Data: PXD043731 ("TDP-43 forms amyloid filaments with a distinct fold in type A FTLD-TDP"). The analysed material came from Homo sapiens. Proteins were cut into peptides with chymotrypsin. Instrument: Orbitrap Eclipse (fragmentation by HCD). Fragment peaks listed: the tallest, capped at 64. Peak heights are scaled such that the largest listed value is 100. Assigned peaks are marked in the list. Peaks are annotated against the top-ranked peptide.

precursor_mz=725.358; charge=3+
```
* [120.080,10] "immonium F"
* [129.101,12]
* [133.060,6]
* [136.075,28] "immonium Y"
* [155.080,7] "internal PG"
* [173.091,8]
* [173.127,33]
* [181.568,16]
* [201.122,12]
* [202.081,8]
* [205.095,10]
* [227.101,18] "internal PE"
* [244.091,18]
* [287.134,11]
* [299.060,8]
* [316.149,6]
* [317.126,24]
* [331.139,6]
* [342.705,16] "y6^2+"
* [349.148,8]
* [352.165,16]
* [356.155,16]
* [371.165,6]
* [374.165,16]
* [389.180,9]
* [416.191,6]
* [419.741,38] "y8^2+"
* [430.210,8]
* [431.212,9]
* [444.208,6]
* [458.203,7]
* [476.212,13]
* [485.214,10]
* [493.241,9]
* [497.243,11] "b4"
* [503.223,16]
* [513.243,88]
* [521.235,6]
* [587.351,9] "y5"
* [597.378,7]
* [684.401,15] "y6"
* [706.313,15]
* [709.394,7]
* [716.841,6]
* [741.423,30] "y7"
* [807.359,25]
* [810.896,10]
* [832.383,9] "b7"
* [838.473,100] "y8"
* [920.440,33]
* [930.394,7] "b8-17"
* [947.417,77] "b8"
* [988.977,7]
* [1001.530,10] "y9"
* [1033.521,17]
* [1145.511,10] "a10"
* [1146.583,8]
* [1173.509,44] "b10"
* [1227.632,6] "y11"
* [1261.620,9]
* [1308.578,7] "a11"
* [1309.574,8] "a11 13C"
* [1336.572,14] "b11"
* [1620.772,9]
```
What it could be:
* RQPDSTFDPEYPGPPRTTL: 90%
Molecular formula: C96H144N26O32; Share of listed intensity explained: 45%; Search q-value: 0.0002; Species: Homo sapiens